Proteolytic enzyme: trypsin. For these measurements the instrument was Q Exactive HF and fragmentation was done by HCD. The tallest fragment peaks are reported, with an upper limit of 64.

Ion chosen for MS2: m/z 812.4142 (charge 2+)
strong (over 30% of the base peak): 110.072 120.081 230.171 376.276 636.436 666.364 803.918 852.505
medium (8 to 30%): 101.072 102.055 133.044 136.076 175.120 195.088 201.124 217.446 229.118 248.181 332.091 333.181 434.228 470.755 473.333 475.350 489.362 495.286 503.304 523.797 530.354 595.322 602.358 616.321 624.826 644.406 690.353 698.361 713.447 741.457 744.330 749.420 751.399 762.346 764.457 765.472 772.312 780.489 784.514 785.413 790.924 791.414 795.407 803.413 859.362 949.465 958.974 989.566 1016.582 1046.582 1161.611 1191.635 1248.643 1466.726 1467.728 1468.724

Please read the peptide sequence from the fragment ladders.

With m/z 812.4142 and charge 2+, the precursor has a neutral mass of 1622.814 Da.

y series read C-terminus first; origin at water plus a proton (19.018):
y1 376.276: +357.258 = K(+229.16)
y2 489.362: +113.086 = L/I
y3 636.436: +147.074 = F
y4 765.472: +129.036 = E
y5 852.505: +87.033 = S
y6 989.566: +137.061 = H
y7 1046.582: +57.016 = G
y8 1161.611: +115.029 = D
y9 1248.643: +87.032 = S
From the end of the y ladder to the whole peptide (MH+): 375.18 = a gap (residues unknown)

b ladder (N-terminus first), start = proton (1.007):
b2 229.118: +228.111 = a gap that could be D + L/I, or E + V, or M + P
b 859.362: +630.244 = a gap (residues unknown)

Between the cleavages of b 229.118 and y 1248.643, by the precursor mass: 147.07 = F

Putting the steps together: [228.111]FSDGHSEFLK(+229.16). This is not a full sequence. Each L may be isoleucine.

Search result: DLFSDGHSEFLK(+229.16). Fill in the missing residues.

DL accounts for the 228.111 gap (calc. 228.111).
Peptide mass: 1622.814 Da (calculated).

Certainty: 99%
What each peak is: y_1 = 376.276, y_2 = 489.362, y_3 = 636.436, y_4 = 765.472, y_5 = 852.505, y_6 = 989.566, y_6^2+ = 495.286, y_7 = 1046.582, y_7^2+ = 523.797, y_8 = 1161.611, y_9 = 1248.643, y_9^2+ = 624.826, y_10^2+ = 698.361, b_2 = 229.118, b_8 = 859.362, a_2 = 201.124, p-H2O^2+ = 803.413, internal GH = 195.088, immonium E = 102.055, immonium H = 110.072, immonium F = 120.081, whole tag = 230.171, p-H2O^2+ isotope = 803.918